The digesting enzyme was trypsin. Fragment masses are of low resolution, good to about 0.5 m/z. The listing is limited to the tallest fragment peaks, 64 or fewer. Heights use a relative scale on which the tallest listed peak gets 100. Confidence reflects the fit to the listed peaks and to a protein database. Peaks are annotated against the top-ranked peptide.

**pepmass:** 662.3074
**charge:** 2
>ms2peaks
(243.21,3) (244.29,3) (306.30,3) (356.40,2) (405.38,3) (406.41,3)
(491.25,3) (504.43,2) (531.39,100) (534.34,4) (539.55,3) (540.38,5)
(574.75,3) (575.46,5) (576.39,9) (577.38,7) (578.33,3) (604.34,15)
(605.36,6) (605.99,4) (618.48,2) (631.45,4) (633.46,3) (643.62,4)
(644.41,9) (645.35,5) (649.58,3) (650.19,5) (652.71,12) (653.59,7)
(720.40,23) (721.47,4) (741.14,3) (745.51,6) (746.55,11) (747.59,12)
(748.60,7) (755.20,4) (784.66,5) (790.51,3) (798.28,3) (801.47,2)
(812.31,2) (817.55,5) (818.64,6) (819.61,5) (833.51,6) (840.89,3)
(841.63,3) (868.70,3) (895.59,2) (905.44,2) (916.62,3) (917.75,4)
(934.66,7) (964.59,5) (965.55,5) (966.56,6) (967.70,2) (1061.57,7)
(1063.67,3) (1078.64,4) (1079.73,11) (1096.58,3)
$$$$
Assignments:
mz,ion
306.30,y2+ +MR
534.34,y4+ +VE
720.40,y6+ +GE
833.51,y7+ +I
964.59,y8+ +M
1061.57,y9+ +P
531.39,y9++
491.25,b4+
604.34,b5+ +I
790.51,b7+ +GE
576.39,a5+
605.36,b5+ isotope
721.47,y6+ isotope
Candidate: DFPMIGEVEMR [very strong]
Modifications: none
Calculated monoisotopic mass: 1322.5999 Da
Share of listed intensity explained: 44%
Order taken from the database: D1-F2, G6-E7, V8-E9, M10-R11